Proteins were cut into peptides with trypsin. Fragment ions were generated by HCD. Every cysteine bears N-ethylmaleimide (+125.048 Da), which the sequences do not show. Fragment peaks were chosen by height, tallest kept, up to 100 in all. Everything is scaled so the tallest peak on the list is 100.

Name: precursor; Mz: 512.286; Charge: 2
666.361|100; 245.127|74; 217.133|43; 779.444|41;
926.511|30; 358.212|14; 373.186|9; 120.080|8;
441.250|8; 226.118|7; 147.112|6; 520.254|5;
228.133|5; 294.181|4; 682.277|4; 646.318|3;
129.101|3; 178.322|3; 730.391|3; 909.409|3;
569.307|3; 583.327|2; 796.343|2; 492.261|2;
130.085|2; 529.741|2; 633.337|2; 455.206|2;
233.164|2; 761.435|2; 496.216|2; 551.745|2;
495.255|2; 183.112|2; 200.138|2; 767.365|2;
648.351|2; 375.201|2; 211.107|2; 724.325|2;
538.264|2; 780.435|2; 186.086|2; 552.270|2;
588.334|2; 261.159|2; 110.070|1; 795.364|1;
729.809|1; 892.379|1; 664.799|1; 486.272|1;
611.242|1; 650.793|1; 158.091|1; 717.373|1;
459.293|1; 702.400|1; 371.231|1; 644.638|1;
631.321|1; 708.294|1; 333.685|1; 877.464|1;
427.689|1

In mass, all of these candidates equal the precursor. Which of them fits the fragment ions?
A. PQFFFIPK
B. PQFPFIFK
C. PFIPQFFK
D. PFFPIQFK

(C)
Matches among the b and y ions: 6 for A, 7 for B, 13 for C and 7 for D.

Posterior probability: 99%
Interpreted peaks: 147.112 y1, 294.181 y2, 441.250 y3, 569.307 y4, 666.361 y5, 333.685 y5++, 779.444 y6, 926.511 y7, 245.127 b2, 358.212 b3, 583.327 b5, 730.391 b6, 877.464 b7, 129.101 y1-H2O, 130.085 y1-NH3, 217.133 a2, 702.400 a6, 226.118 internal PQ, 233.164 internal FI-CO, 261.159 internal FI, 373.186 internal PQF, 486.272 internal FIPQ, 520.254 internal PQFF, 120.080 imm(F)